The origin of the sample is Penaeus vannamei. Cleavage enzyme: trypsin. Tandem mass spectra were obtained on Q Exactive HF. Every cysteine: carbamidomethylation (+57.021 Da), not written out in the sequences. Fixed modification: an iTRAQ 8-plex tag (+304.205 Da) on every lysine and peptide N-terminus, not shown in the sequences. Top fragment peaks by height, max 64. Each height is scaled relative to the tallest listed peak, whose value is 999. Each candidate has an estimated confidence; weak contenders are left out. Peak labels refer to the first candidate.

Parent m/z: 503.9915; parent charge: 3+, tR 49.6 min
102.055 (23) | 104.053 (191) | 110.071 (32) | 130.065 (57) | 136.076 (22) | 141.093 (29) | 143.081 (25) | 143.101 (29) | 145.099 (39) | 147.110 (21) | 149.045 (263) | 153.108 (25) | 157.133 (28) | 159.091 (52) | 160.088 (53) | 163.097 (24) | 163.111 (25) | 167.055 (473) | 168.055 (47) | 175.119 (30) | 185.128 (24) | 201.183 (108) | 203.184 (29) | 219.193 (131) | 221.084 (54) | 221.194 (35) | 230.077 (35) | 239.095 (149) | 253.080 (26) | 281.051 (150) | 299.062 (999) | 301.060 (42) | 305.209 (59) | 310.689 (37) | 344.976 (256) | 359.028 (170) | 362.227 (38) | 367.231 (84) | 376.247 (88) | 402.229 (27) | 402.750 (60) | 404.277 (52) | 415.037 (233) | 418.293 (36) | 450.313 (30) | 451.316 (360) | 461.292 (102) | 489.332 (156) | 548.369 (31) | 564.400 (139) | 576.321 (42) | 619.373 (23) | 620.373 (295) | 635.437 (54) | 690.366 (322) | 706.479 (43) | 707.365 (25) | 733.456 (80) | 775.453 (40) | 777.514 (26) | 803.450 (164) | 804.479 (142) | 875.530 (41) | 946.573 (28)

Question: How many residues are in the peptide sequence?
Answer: 9 amino acid residues.

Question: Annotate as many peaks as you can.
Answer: 451.316 y1; 564.400 y2; 635.437 y3; 706.479 y4; 777.514 y5; 376.247 b1; 489.332 b2; 620.373 b3; 733.456 b4; 875.530 b6; 946.573 b7; 104.053 M immonium; 305.209 tag ion

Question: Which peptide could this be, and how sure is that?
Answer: AIMIAAAIK [0.99]

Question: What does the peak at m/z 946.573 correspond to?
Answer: Peak at m/z 946.573, assigned b7: the first 7 residues (AIMIAAA), charge 1+.

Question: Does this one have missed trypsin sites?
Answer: None.

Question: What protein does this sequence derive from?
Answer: Putative late histone H1-like (C7M84_017241, A0A3R7PZS1), residues 21 to 29 (shared; other genes: 1).

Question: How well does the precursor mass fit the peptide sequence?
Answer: theoretical_mz=503.9931; error=-3.1 ppm.